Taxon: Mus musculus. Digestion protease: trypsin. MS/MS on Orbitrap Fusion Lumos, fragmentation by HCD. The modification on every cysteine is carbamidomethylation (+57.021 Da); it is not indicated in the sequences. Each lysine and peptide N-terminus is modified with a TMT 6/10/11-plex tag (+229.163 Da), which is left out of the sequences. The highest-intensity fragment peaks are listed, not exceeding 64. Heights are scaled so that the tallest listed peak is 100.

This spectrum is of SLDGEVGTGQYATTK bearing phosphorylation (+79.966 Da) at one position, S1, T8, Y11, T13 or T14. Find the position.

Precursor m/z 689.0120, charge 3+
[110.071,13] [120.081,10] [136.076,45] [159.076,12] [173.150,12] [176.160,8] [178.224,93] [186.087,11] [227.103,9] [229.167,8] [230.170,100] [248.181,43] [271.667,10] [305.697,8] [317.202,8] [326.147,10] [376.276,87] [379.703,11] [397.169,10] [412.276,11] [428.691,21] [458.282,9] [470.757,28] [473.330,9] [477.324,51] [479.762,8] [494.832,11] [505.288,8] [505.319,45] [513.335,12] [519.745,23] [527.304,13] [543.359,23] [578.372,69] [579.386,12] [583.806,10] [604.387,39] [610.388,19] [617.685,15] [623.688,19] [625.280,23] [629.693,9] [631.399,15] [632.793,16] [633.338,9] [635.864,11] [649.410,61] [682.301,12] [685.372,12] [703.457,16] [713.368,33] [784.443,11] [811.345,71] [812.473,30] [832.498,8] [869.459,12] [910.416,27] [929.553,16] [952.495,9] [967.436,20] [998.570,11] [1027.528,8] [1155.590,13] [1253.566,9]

For b3 at 625.280, b5 at 811.345 and b6 at 910.416, S1 gives a match and placement on T8 gives none. Compatible with b5 at 811.345, y5 at 812.473 and b6 at 910.416: S1. Not compatible: Y11. A fit to y3 at 578.372, y4 at 649.410 and b5 at 811.345 is obtained with S1 and not with T13. The modification is placed on S1, which gives S[Phospho]LDGEVGTGQYATTK.

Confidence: high
Identified fragments: [(376.28, "y1"), (477.32, "y2"), (578.37, "y3"), (649.41, "y4"), (812.47, "y5"), (397.17, "b1"), (625.28, "b3"), (682.30, "b4"), (811.35, "b5"), (910.42, "b6"), (967.44, "b7"), (1253.57, "b10"), (631.40, "y4-18"), (412.28, "b2-98"), (527.30, "b3-98"), (713.37, "b5-98"), (869.46, "b7-98"), (1027.53, "b9-98"), (1155.59, "b10-98"), (159.08, "internal GT"), (186.09, "internal GQ"), (136.08, "Imm-Y"), (230.17, "tag ion")]